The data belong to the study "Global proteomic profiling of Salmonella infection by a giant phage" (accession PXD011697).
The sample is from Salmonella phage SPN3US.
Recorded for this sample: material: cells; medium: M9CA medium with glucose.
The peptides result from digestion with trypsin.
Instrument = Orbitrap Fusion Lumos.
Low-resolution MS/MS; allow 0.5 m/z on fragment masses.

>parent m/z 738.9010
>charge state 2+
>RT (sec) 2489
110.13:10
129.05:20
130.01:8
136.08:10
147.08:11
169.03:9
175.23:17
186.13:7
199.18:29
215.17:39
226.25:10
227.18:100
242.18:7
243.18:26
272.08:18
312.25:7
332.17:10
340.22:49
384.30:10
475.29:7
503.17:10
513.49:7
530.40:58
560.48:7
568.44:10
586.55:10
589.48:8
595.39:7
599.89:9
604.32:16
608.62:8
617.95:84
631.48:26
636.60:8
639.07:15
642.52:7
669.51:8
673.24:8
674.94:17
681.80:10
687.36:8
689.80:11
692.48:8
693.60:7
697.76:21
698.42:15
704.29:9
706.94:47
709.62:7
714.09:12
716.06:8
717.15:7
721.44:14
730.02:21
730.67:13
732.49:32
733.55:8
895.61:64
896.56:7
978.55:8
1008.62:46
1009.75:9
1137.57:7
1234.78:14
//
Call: IEPEIYTTPTK[Carbamidomethyl]K
Match confidence: strong, 90%
Mods: carbamidomethylation on K11
Elemental formula: C67H109N15O22
Monoisotopic mass: 1475.7872 Da
Precursor mass error: +0.2 ppm
Cleavages seen: 9 of 11
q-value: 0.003
Species: Salmonella phage
Order taken from the database: I1-E2, P9-T10
Ion assignments:
- y10 2+, 617.95
- y7, 895.61
- y4, 530.40
- b3, 340.22
- y8, 1008.62
- a2, 215.17
- y6, 732.49
- b2, 243.18
- y5, 631.48
- precursor-H2O 2+, 730.02
- y10, 1234.78
- y1, 147.08
- Y immonium, 136.08
- y2, 332.17
- y8 isotope, 1009.75
- y6 isotope, 733.55
- y7 isotope, 896.56
- y9-H2O 2+, 560.48
- a3, 312.25
- y9, 1137.57
- y4-NH3, 513.49